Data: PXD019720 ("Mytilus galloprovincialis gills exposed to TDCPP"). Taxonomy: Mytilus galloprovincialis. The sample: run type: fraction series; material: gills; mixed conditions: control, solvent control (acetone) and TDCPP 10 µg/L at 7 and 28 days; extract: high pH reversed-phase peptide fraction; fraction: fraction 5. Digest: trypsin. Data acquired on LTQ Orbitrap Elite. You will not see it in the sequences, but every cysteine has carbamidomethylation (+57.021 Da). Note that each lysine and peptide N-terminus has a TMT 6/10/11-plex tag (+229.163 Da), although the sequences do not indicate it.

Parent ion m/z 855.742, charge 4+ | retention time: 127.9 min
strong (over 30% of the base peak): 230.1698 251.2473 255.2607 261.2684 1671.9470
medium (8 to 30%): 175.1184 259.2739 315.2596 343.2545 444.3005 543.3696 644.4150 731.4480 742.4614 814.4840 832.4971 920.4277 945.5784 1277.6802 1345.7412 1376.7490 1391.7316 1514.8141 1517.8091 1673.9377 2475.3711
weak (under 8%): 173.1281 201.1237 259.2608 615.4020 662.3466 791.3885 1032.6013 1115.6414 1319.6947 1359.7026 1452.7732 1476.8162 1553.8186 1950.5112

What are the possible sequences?
ITVTSTISTEEKPVVVKEESATVER
Assignment confidence: firm

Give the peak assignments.
175.1184 y1
662.3466 y6
791.3885 y7
920.4277 y8
1277.6802 y9
1376.7490 y10
1671.9470 y13
2475.3711 y18
343.2545 b1
444.3005 b2
543.3696 b3
644.4150 b4
731.4480 b5
832.4971 b6
945.5784 b7
1032.6013 b8
1391.7316 b11
814.4840 b6-H2O
1115.6414 b9-H2O
315.2596 a1
230.1698 intact tag

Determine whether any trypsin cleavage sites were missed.
1 altogether: after K17.